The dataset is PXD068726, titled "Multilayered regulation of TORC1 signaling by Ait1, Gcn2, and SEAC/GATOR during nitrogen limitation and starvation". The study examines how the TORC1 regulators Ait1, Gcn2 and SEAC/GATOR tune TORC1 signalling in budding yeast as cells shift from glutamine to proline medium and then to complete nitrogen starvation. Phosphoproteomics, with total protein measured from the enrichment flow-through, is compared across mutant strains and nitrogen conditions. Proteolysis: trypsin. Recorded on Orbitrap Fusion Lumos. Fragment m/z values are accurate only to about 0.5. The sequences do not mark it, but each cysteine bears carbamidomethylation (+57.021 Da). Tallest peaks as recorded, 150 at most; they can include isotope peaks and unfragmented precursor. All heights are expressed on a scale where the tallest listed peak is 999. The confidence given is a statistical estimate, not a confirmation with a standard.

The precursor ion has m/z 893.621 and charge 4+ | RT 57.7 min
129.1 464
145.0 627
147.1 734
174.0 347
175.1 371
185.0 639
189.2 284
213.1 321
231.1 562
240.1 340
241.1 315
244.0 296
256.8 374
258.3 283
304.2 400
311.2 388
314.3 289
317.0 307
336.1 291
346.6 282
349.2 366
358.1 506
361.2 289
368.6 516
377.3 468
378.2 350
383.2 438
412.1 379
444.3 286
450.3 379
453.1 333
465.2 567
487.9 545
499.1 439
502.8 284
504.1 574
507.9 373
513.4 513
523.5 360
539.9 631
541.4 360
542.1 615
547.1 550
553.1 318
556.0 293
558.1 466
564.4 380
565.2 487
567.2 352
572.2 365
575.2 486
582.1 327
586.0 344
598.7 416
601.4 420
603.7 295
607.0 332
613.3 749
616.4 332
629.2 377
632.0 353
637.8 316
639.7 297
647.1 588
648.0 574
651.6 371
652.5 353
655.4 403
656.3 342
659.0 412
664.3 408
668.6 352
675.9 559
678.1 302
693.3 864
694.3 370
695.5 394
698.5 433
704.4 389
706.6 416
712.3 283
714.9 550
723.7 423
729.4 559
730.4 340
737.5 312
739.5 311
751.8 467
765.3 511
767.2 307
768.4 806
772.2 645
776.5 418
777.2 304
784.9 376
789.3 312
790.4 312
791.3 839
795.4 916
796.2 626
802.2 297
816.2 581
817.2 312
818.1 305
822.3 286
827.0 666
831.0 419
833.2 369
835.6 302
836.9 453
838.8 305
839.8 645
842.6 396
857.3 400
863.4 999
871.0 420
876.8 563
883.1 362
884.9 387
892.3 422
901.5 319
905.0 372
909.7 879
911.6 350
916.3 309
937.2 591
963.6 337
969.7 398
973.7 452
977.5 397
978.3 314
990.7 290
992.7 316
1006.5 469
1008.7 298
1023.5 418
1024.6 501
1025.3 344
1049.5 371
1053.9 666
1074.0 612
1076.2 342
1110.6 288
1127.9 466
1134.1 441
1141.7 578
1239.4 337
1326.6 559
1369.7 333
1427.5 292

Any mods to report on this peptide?
Modifications to report: none.

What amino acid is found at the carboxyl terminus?
Lysine, symbol K.

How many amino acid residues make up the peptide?
32 residues.

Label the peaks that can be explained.
147.1: y1 +K; 349.2: y3 +SD; 450.3: y4 +T; 564.4: y5 +N; 693.3: y6 +E; 822.3: y7 +E; 1023.5: y9 +NS; 1239.4: y11 +SE; 1326.6: y12 +S; 963.6: y17++; 1141.7: y20++ +NNQ; 231.1: b2 +DD; 575.2: b5 +EQS; 244.0: y2-H2O; 694.3: y6 iso1

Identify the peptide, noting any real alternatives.
DDEQSNEDNATANNQKDENISSENSEENTSDK - firm